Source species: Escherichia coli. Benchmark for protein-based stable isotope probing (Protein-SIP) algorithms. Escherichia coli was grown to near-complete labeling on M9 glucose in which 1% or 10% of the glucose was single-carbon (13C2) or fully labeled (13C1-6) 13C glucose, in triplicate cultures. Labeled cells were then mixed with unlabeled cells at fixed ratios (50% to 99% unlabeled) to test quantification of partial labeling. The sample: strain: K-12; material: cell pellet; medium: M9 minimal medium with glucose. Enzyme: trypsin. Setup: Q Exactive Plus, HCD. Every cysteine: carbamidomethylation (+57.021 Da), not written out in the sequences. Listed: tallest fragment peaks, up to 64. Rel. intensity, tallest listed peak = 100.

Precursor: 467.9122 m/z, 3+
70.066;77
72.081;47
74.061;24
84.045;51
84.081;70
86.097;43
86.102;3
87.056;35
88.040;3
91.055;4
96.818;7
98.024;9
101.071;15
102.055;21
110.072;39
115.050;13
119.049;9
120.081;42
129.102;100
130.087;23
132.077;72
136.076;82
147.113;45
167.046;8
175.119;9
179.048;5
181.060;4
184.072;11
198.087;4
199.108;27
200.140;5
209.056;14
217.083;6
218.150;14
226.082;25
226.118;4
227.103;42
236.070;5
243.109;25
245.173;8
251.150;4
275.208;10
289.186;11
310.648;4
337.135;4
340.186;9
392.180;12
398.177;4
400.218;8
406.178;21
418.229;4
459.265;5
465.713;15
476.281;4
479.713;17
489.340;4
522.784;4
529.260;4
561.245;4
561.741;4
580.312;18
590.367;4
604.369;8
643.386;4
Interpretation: NQPELSEDTIKK (90%)
Chemical formula: C59H100N16O23; Calculated monoisotopic mass: 1400.7147 Da; Mass error: +0.0 ppm; Matched intensity: 50%; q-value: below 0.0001; Protein: Phosphoenolpyruvate carboxylase (ppc, Q8X743); Location: 113-124; Species: Escherichia coli; Neutral mass: 1400.715 Da; Stretches of unproven order: N1-Q2, P3-E7, T9-I10
Peak labels:
70.066;77 imm P
72.081;47 ?
74.061;24 y1++
84.045;51 imm E-H2O
84.081;70 imm K-NH3
86.097;43 imm L/I
86.102;3 ?
87.056;35 a1
88.040;3 imm D
91.055;4 ?
96.818;7 ?
98.024;9 ?
101.071;15 imm Q
102.055;21 imm E
110.072;39 ?
115.050;13 ?
119.049;9 ?
120.081;42 ?
129.102;100 y1-H2O
130.087;23 y1-NH3
132.077;72 ?
136.076;82 ?
147.113;45 y1
167.046;8 ?
175.119;9 ?
179.048;5 ?
181.060;4 ?
184.072;11 ?
198.087;4 ?
199.108;27 ?
200.140;5 ?
209.056;14 ?
217.083;6 ?
218.150;14 ?
226.082;25 b2-NH3
226.118;4 ?
227.103;42 ?
236.070;5 ?
243.109;25 b2
245.173;8 y4++
251.150;4 ?
275.208;10 y2
289.186;11 ?
310.648;4 ?
337.135;4 ?
340.186;9 int(PEL)
392.180;12 ?
398.177;4 ?
400.218;8 ?
406.178;21 ?
418.229;4 ?
459.265;5 ?
465.713;15 ?
476.281;4 ?
479.713;17 ?
489.340;4 y4
522.784;4 y9-H2O++
529.260;4 ?
561.245;4 ?
561.741;4 ?
580.312;18 y10++
590.367;4 ?
604.369;8 y5
643.386;4 ?